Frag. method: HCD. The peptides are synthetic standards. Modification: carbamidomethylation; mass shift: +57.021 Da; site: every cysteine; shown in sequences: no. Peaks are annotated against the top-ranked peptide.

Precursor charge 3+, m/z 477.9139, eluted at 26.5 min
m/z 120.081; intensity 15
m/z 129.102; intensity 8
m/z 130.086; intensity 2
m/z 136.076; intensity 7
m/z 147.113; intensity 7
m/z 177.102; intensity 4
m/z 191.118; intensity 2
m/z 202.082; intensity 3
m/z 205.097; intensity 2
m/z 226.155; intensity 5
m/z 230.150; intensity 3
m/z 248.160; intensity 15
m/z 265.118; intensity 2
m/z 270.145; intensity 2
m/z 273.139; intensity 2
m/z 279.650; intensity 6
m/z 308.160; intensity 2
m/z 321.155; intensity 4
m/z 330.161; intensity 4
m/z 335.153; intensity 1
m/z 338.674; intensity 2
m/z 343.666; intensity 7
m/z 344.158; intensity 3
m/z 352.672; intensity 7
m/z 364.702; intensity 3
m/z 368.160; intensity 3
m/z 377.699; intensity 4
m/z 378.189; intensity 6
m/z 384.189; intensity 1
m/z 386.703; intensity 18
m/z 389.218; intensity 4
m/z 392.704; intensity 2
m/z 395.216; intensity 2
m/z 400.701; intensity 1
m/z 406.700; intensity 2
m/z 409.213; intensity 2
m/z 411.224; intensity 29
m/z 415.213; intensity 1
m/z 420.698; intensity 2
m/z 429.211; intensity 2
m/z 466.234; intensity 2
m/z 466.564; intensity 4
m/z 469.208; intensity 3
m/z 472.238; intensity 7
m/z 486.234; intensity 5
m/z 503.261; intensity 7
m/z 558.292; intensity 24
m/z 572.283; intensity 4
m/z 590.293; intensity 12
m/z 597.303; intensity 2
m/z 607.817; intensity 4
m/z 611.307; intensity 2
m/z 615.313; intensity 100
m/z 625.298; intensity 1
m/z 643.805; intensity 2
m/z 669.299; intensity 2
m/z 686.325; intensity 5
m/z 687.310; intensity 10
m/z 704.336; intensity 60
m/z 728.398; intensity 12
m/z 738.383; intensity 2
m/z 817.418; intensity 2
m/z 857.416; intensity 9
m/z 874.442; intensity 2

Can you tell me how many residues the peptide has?
12 amino acid residues.

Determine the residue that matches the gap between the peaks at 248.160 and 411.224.
The gap is 163.064, which matches tyrosine (Y), residue mass 163.063.

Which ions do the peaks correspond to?
147.113: y1 +K
248.160: y2 +T
411.224: y3 +Y
558.292: y4 +F
279.650: y4++
615.313: y5 +G
308.160: y5++
728.398: y6 +I
364.702: y6++
226.155: b2 +KP
389.218: b3 +Y
503.261: b4 +N
590.293: b5 +S
704.336: b6 +N
352.672: b6++
817.418: b7 +I
409.213: b7++
874.442: b8 +G
129.102: y1-H2O
130.086: y1-NH3
230.150: y2-H2O
597.303: y5-H2O
643.805: y11-NH3++
486.234: b4-NH3
572.283: b5-H2O
686.325: b6-H2O
687.310: b6-NH3
343.666: b6-H2O++
344.158: b6-NH3++
400.701: b7-NH3++
857.416: b8-NH3
429.211: b8-NH3++
472.238: prec-NH3+++
177.102: internal GF-CO
202.082: internal NS
205.097: internal GF
265.118: internal YT
368.160: internal GFY
469.208: internal GFYT
120.081: immonium F
136.076: immonium Y

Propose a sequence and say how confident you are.
KPYNSNIGFYTK
Estimated probability: 99%
Other possibilities: none in contention

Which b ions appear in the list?
b2, b3, b4, b5, b6, b7 and b8.